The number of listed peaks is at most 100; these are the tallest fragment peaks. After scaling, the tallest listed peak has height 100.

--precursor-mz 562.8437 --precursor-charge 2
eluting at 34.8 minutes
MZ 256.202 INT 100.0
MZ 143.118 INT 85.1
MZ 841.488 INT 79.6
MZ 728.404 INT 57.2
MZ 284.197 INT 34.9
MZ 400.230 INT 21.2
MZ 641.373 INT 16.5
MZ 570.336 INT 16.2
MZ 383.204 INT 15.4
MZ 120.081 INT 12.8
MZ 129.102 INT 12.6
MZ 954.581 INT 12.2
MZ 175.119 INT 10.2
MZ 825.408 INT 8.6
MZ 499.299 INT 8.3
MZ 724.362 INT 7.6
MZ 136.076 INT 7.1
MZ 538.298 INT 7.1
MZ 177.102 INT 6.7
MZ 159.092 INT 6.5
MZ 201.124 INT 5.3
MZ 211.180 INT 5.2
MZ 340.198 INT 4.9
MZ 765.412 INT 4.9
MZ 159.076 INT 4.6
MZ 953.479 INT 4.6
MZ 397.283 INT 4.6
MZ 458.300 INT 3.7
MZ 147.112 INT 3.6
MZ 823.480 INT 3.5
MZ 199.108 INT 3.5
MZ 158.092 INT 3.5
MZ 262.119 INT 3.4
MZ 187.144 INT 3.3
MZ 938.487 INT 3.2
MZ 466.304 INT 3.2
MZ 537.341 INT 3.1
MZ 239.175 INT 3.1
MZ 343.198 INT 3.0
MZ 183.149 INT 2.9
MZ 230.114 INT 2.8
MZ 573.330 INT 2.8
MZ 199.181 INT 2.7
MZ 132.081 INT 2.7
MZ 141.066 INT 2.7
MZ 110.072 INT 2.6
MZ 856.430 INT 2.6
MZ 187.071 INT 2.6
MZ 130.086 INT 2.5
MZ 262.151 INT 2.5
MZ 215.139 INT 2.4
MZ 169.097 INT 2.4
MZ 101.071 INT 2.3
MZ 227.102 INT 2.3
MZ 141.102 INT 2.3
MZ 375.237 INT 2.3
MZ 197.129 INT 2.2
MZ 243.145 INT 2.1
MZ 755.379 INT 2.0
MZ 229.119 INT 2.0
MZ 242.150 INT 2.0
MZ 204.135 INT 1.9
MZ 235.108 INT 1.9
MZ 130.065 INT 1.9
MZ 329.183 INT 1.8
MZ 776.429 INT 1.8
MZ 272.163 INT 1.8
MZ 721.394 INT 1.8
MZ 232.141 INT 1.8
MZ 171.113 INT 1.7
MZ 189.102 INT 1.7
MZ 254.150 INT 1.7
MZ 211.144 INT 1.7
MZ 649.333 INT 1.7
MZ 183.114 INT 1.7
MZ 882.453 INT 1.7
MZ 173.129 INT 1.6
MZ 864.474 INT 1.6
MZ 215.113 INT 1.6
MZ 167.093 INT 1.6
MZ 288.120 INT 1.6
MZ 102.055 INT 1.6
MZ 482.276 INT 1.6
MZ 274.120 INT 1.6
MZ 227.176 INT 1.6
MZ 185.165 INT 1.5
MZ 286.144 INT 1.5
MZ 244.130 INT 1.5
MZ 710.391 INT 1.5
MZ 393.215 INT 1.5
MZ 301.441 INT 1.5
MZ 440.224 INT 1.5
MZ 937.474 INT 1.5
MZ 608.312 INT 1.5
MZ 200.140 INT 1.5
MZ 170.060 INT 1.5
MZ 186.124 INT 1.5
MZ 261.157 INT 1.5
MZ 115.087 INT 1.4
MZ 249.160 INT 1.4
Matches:
1. [Carbamidomethyl]-LLLSAAVPAGR (confidence 85%)
Modified residues: carbamidomethylation on the N-terminus
Formula: C50H89N15O14
Theoretical neutral mass: 1123.6713 Da
Mass error: +1.3 ppm
Observed mass: 1123.673 Da
Assigned peaks: [(256.202, "a2"), (143.118, "a1"), (841.488, "y9"), (728.404, "y8"), (284.197, "b2"), (400.230, "y4"), (641.373, "y7"), (570.336, "y6"), (383.204, "y4-NH3"), (954.581, "y10"), (175.119, "y1"), (499.299, "y5"), (201.124, "LS internal"), (159.076, "SA internal"), (397.283, "b3"), (823.480, "y9-H2O"), (158.092, "y1-NH3"), (466.304, "b4-H2O"), (537.341, "b5-H2O"), (343.198, "LSAA internal"), (230.114, "SAA internal"), (199.181, "LL-CO internal"), (141.066, "SA-H2O internal"), (169.097, "PA internal"), (141.102, "PA-CO internal"), (197.129, "VP internal"), (242.150, "AAV internal"), (329.183, "SAAV internal"), (272.163, "LSA internal"), (232.141, "y2"), (171.113, "b1"), (254.150, "LSA-H2O internal"), (183.114, "LS-H2O internal"), (173.129, "LS-CO internal"), (215.113, "y2-NH3"), (482.276, "y5-NH3"), (227.176, "LL internal"), (710.391, "y8-H2O")]

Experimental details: The material is from Equus caballus. The study examines how the proteome and transcriptome of the equine embryo change during maternal recognition of pregnancy. Embryos were collected by uterine flushing from mares on days 10 to 13 after ovulation, and proteins were compared mainly between small (≤5 mm) and large (≥7 mm) embryos. The protease here was trypsin. Fragmentation by HCD; spectra measured on Q Exactive HF.